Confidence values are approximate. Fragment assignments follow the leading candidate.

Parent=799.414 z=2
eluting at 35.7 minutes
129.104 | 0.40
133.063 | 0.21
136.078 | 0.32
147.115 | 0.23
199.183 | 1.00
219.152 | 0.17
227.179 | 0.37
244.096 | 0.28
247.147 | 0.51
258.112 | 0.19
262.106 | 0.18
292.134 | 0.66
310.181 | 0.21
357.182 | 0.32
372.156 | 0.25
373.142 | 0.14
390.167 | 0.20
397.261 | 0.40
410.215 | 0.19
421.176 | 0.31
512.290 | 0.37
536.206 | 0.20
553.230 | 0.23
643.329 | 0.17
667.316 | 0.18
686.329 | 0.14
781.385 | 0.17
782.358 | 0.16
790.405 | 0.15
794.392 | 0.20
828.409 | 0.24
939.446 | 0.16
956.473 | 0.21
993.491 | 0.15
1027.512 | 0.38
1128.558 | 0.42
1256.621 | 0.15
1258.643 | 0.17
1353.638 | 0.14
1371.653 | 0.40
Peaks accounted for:
y1-H2O	129.104
y1	147.115
a2	199.183
b2	227.179
internal DGA	244.096
internal IDGA	357.182
y3	397.261
y4	512.290
y5	643.329
y13(2+)	686.329
p-H2O(2+)	790.405
y7	828.409
y8-NH3	939.446
y8	956.473
y9	1027.512
y10	1128.558
y12	1256.621
y13-H2O	1353.638
y13	1371.653
Possible identities:
1. IIDGATAQNAMN(+0.98)HIK (99%)
Theoretical neutral mass: 1596.7930 Da
Precursor neutral mass: 1596.813 Da

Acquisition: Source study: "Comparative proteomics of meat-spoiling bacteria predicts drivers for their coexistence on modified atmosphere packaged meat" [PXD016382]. Sample details: material: bacterial cells; medium: meat simulation medium; time: exponential growth phase. The enzyme used for digestion was trypsin. Measured on Q Exactive HF-X (HCD).